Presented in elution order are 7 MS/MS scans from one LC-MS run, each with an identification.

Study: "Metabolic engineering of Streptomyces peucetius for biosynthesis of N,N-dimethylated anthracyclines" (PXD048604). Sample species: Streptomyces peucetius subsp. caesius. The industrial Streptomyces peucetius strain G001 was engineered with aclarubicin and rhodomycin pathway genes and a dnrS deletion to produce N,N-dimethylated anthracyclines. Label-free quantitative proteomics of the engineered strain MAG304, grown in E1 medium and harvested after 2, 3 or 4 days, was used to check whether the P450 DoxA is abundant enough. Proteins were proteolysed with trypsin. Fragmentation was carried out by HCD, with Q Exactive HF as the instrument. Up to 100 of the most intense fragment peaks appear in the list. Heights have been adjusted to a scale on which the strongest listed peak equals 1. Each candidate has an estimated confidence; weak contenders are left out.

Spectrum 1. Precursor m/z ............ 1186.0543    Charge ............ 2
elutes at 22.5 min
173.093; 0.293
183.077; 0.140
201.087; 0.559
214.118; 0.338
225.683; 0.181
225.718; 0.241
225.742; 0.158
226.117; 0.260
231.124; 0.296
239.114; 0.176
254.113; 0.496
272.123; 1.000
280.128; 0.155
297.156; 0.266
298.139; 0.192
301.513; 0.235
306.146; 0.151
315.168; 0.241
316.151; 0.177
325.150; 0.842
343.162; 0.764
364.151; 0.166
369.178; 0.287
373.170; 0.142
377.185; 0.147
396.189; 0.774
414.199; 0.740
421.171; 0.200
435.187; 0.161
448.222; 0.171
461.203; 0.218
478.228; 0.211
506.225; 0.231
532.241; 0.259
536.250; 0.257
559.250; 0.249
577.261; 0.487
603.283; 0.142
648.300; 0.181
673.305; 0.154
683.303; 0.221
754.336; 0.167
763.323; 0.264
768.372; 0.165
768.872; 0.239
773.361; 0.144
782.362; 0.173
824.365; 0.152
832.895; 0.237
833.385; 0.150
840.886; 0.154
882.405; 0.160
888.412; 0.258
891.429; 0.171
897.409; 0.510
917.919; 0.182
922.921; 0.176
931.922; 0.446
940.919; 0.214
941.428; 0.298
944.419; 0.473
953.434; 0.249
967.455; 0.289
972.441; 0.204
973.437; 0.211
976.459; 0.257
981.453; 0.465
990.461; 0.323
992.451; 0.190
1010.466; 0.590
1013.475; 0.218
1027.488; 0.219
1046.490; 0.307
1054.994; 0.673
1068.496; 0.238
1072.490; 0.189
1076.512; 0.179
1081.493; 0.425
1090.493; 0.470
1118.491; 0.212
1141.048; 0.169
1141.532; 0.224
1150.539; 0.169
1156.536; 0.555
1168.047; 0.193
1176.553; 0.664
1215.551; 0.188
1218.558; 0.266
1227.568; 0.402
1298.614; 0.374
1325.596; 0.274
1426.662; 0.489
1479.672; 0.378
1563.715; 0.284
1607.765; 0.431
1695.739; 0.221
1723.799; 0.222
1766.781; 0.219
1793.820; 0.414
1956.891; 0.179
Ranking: {"EAAAAYADKHQAAQHTESVEATA isolated at M+1": 0.99}
Calculated monoisotopic mass: 2369.0884 Da; Source protein: 1,2-phenylacetyl-CoA epoxidase subunit A (paaA, A0ABY6IBH4); Organism: Streptomyces peucetius
Assigned peaks:
- 173.09: a2
- 183.08: b2-H2O
- 201.09: b2
- 214.12: internal AAA
- 239.11: internal HT
- 254.11: b3-H2O
- 272.12: b3
- 298.14: internal ESV-H2O
- 306.15: internal AAY
- 315.17: a4
- 316.15: internal ESV
- 325.15: b4-H2O
- 343.16: b4
- 373.17: y4-H2O
- 396.19: b5-H2O
- 414.20: b5
- 421.17: internal AYAD
- 478.23: internal YADK
- 559.25: b6-H2O
- 577.26: b6
- 648.30: b7
- 763.32: b8
- 773.36: b15-H2O^2+
- 782.36: b15^2+
- 824.37: b16-NH3^2+
- 832.90: b16^2+
- 888.41: b17-H2O^2+
- 891.43: b9
- 897.41: b17^2+
- 931.92: b18-H2O^2+
- 940.92: b18^2+
- 941.43: b18^2+ iso1
- 944.42: y9
- 981.45: b19-H2O^2+
- 990.46: b19^2+
- 1010.47: b10-H2O
- 1046.49: b20-NH3^2+
- 1054.99: b20^2+
- 1072.49: y10
- 1076.51: y21-H2O^2+
- 1081.49: b21-H2O^2+
- 1090.49: b21^2+
- 1141.05: b22^2+
- 1156.54: b11
- 1176.55: precursor-H2O^2+
- 1227.57: b12
- 1298.61: b13
- 1325.60: y13-NH3
- 1426.66: b14
- 1479.67: y14
- 1563.72: b15
- 1607.77: y15
- 1793.82: b17
- 1956.89: y18

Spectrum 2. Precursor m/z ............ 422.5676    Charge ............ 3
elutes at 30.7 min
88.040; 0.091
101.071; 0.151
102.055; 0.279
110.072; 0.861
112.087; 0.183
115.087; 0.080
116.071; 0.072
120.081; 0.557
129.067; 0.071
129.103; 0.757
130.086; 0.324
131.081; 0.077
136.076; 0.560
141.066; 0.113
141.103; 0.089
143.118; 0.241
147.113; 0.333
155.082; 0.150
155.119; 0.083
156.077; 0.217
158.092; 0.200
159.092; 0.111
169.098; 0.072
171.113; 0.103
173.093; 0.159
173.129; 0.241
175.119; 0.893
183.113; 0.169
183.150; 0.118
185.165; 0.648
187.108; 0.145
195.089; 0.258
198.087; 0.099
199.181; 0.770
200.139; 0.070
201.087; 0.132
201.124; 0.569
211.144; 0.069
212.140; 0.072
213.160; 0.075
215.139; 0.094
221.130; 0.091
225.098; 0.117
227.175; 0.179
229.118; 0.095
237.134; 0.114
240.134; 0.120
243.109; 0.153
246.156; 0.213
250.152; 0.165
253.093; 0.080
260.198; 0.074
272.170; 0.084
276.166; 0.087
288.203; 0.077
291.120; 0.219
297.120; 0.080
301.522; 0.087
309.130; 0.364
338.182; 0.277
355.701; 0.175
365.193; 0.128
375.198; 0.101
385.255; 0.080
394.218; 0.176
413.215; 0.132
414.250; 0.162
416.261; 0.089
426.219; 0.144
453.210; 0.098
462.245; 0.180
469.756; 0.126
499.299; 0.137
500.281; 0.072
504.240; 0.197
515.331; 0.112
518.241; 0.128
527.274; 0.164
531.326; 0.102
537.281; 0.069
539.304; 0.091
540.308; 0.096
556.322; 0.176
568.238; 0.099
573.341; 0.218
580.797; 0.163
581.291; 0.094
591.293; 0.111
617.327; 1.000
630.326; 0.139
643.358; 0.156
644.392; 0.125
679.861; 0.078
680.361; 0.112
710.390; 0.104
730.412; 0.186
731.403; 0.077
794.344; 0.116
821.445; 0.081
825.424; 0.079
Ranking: {"LVDLN[Deamidated]HAQNIK": 0.90}
Calculated monoisotopic mass: 1264.6776 Da; Mass error: +2.7 ppm; Source protein: DNA-directed RNA polymerase subunit beta' (rpoC, A0ABY6I9X6); Organism: Streptomyces peucetius
Assigned peaks:
- 88.04: imm(D)
- 101.07: imm(Q)
- 110.07: imm(H)
- 129.10: y1-H2O
- 130.09: y1-NH3
- 147.11: y1
- 185.17: a2
- 213.16: b2
- 260.20: y2
- 355.70: y6^2+
- 413.22: y7^2+
- 469.76: y8^2+
- 527.27: y9^2+
- 573.34: y5
- 710.39: y6
- 825.42: y7

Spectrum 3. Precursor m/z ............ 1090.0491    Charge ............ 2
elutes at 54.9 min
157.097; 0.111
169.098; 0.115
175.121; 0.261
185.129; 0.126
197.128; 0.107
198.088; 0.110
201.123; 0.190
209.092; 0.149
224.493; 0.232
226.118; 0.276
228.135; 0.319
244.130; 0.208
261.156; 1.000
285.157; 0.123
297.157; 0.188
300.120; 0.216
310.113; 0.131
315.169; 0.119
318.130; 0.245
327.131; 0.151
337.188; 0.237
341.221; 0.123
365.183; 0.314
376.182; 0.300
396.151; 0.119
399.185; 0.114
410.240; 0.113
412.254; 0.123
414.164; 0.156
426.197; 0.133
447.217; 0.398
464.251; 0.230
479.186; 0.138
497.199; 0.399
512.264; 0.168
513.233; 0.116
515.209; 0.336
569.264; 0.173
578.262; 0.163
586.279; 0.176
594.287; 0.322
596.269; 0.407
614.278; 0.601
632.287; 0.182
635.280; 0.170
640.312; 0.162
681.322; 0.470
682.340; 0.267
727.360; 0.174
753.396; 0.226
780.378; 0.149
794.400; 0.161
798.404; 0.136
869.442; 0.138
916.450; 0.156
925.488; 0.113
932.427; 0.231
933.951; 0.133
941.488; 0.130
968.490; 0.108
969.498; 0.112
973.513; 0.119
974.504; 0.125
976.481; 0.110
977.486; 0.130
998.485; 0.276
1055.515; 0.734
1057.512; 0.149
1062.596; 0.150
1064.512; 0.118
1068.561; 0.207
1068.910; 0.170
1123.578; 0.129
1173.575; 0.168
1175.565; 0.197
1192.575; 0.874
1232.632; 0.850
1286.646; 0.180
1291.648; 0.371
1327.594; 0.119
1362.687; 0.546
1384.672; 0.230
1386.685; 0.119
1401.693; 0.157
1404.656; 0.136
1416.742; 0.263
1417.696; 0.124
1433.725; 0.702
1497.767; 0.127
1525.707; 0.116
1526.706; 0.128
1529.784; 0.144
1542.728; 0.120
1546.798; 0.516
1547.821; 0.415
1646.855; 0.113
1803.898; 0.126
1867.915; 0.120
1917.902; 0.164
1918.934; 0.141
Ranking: {"TSEGGTVIAAVHGGFISFADNK isolated at M+1": 0.99}
Calculated monoisotopic mass: 2177.0753 Da
Assigned peaks:
- 185.13: internal IA
- 201.12: internal TV
- 244.13: y2-NH3
- 261.16: y2
- 300.12: b3-H2O
- 315.17: internal GGTV
- 318.13: b3
- 376.18: y3
- 414.16: b5-H2O
- 447.22: y4
- 515.21: b6-H2O
- 594.29: y5
- 614.28: b7-H2O
- 632.29: b7
- 681.32: y6
- 727.36: b8-H2O
- 794.40: y7
- 798.40: b9-H2O
- 869.44: b10-H2O
- 941.49: y8
- 968.49: b11-H2O
- 969.50: b11-H2O iso1
- 998.49: y9
- 1055.52: y10
- 1123.58: b12
- 1175.57: y11-NH3
- 1192.58: y11
- 1291.65: y12
- 1362.69: y13
- 1384.67: b15
- 1433.73: y14
- 1497.77: b16
- 1529.78: y15-NH3
- 1546.80: y15
- 1917.90: b20

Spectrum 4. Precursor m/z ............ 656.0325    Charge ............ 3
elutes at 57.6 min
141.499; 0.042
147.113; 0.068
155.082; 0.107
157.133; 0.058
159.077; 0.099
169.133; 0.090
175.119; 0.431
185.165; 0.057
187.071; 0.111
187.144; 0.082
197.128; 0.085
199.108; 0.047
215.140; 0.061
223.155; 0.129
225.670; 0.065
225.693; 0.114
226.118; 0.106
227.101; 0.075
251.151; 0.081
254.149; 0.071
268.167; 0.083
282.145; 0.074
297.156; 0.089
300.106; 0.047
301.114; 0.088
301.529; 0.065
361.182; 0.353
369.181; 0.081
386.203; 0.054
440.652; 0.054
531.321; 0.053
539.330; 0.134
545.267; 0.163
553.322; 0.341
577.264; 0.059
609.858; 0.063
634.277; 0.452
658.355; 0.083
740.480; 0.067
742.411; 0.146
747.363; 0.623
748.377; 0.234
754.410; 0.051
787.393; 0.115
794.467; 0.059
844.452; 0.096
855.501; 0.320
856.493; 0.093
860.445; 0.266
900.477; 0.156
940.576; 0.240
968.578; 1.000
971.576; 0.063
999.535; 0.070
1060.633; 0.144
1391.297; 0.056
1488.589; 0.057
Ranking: {"TLLREELLHLIGTDADR isolated at M+1": 0.99}
Calculated monoisotopic mass: 1964.0691 Da
Assigned peaks:
- 159.08: internal GT
- 175.12: y1
- 187.07: internal DA
- 187.14: a2
- 197.13: b2-H2O
- 215.14: b2
- 223.16: internal LH-CO
- 251.15: internal LH
- 361.18: y3
- 553.32: b9^2+
- 577.26: y5
- 609.86: b10^2+
- 634.28: y6
- 742.41: b6
- 747.36: y7
- 855.50: b7
- 860.45: y8
- 968.58: b8

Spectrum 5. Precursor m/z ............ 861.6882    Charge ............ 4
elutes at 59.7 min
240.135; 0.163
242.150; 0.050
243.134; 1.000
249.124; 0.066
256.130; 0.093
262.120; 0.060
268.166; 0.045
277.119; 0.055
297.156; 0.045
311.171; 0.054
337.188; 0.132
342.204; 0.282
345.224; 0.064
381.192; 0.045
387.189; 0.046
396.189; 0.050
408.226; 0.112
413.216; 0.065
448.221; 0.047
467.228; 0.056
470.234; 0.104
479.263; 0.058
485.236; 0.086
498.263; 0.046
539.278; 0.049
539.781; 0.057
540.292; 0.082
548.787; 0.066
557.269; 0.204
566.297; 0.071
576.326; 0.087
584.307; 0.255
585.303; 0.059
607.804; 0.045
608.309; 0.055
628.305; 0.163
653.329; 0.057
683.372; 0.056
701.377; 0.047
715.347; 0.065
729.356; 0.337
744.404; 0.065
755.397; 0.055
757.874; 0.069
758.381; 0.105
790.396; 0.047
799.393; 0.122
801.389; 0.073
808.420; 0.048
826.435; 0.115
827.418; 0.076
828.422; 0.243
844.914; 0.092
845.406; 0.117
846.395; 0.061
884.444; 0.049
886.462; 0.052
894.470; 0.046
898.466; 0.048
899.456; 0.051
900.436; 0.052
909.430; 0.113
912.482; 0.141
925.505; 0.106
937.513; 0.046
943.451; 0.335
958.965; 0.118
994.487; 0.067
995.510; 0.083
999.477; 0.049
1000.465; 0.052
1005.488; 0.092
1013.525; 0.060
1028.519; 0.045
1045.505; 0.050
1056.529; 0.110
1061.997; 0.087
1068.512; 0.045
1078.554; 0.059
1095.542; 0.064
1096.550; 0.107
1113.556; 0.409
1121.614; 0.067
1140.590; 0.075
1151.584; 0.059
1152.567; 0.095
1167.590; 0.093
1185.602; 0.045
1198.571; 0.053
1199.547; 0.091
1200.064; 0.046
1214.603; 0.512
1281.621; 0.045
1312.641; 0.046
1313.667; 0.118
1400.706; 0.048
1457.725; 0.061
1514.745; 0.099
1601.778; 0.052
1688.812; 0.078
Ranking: {"LEVPASGTAVSQLTTAVESSGGSVTGLDVTASGHEK isolated at M+1": 0.99}
Calculated monoisotopic mass: 3441.7111 Da
Assigned peaks:
- 242.15: internal QL
- 243.13: b2
- 256.13: internal PAS
- 268.17: internal VPA
- 342.20: b3
- 387.19: internal AVES
- 396.19: y3-NH3
- 413.22: y3
- 470.23: y4
- 485.24: internal PASGTA
- 557.27: y5
- 607.80: y12^2+
- 608.31: y12^2+ iso1
- 628.31: y6
- 729.36: y7
- 755.40: b8
- 757.87: y16^2+
- 758.38: y16^2+ iso1
- 801.39: y17^2+
- 808.42: b9-H2O
- 826.44: b9
- 828.42: y8
- 844.91: y18^2+
- 909.43: y19^2+
- 925.51: b10
- 943.45: y9
- 958.97: y20^2+
- 994.49: y21^2+
- 1056.53: y10
- 1095.54: y23^2+
- 1113.56: y11
- 1140.59: b12
- 1214.60: y12
- 1313.67: y13
- 1400.71: y14
- 1457.73: y15
- 1514.75: y16
- 1601.78: y17
- 1688.81: y18

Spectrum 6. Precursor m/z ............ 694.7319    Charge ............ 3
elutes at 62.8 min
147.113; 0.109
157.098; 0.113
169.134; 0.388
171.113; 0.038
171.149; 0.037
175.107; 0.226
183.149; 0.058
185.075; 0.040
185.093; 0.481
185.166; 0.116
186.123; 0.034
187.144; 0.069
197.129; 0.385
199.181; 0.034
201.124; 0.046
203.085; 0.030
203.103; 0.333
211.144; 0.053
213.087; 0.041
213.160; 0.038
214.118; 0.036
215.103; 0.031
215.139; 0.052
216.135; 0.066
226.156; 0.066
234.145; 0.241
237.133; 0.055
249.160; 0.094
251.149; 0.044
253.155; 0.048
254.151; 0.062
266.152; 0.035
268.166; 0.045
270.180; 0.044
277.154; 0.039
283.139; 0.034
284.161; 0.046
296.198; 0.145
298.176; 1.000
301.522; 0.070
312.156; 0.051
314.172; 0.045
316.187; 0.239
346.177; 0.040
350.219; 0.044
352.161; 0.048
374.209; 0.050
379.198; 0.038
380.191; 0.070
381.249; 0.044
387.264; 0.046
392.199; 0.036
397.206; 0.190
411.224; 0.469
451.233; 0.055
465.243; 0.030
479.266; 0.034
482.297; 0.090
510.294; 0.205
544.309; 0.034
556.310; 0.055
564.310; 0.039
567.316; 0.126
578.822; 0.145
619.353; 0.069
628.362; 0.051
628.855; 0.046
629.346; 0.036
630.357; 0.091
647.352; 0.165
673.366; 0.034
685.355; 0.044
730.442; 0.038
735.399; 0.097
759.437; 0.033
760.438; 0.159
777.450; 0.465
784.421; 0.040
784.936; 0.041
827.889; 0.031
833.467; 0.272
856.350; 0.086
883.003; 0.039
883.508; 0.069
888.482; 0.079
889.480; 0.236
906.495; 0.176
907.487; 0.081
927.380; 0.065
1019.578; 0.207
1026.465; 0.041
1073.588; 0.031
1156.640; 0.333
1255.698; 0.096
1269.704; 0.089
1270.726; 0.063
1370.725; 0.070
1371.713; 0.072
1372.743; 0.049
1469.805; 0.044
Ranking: {"TTIVPVVDVHLEPLGLYSK isolated at M+2": 0.99}
Calculated monoisotopic mass: 2079.1616 Da; Source protein: Lipoprotein (OGH68_06460, A0ABY6I2D1); Organism: Streptomyces peucetius
Assigned peaks:
- 147.11: y1
- 169.13: internal VP-CO
- 171.11: internal LG
- 175.11: a2
- 183.15: internal PL-CO
- 185.09: b2-H2O
- 185.17: internal IV-CO
- 187.14: internal TI-CO
- 197.13: internal VP
- 203.10: b2
- 211.14: internal PL
- 213.16: internal IV
- 215.10: internal VD
- 215.14: internal TI
- 216.14: y2-H2O
- 234.15: y2
- 237.13: internal VH
- 249.16: internal LY-CO
- 251.15: internal HL
- 268.17: internal PLG
- 277.15: internal LY
- 284.16: y5^2+
- 296.20: internal VPV
- 298.18: b3-H2O
- 314.17: internal VVD
- 316.19: b3
- 350.22: internal VHL
- 352.16: internal DVH
- 379.20: y3-H2O
- 380.19: internal HLE
- 381.25: internal PLGL
- 397.21: y3
- 411.22: internal PVVD
- 451.23: internal VDVH
- 510.29: y4
- 567.32: y5
- 578.82: y10^2+
- 619.35: y11-H2O^2+
- 628.36: y11^2+
- 647.35: internal PVVDVH
- 735.40: y13^2+
- 759.44: y7-H2O
- 760.44: y7-H2O iso1
- 777.45: y7
- 784.94: y14^2+
- 833.47: y15^2+
- 883.00: y16^2+
- 883.51: y16^2+ iso1
- 888.48: y8-H2O
- 889.48: y8-NH3
- 906.50: y8
- 1019.58: y9
- 1156.64: y10
- 1255.70: y11
- 1370.73: y12
- 1469.81: y13

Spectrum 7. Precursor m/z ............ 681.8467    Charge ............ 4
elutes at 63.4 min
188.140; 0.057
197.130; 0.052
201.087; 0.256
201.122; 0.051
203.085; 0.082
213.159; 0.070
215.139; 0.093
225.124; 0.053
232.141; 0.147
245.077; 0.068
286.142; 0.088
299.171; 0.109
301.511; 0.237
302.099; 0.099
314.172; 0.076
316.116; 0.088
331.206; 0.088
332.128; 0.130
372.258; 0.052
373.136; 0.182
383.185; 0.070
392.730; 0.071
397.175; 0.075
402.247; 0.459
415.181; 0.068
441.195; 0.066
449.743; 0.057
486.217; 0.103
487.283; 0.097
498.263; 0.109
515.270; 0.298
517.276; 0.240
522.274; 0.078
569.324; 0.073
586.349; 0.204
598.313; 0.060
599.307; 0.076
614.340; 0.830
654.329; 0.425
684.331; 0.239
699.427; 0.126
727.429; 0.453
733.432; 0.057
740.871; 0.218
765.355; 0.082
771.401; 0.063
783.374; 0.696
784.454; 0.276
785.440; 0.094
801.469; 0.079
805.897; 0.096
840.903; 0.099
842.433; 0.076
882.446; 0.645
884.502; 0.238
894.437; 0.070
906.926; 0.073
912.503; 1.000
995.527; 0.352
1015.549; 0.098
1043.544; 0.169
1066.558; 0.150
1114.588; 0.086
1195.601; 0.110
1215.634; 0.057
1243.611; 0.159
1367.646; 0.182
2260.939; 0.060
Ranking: {"RTWAVLGQMAELGDEALVEHDAVGR isolated at M+1": 0.99}
Calculated monoisotopic mass: 2722.3497 Da; Source protein: UDP-N-acetylmuramoyl-tripeptide--D-alanyl-D-alanine ligase (murF, A0ABY6I6N1); Organism: Streptomyces peucetius
Assigned peaks:
- 201.09: internal AE
- 203.09: internal MA
- 213.16: internal VL
- 232.14: y2
- 245.08: internal DE
- 286.14: internal LGD
- 299.17: internal LGQ
- 302.10: internal GDE
- 314.17: internal AEL
- 316.12: internal DEA
- 331.21: y3
- 332.13: internal MAE
- 373.14: internal GDEA
- 383.19: y7-H2O^2+
- 392.73: b7^2+
- 402.25: y4
- 415.18: internal ELGD
- 498.26: y9^2+
- 515.27: b4
- 517.28: y5
- 522.27: b9^2+
- 586.35: a5
- 598.31: y11^2+
- 614.34: b5
- 654.33: y6
- 684.33: y13^2+
- 699.43: a6
- 727.43: b6
- 740.87: y14^2+
- 765.36: y7-H2O
- 783.37: y7
- 784.45: b7
- 840.90: y16^2+
- 882.45: y8
- 912.50: b8
- 995.53: y9
- 1015.55: a9
- 1043.54: b9
- 1066.56: y10
- 1114.59: b10
- 1195.60: y11
- 1215.63: a11
- 1243.61: b11
- 1367.65: y13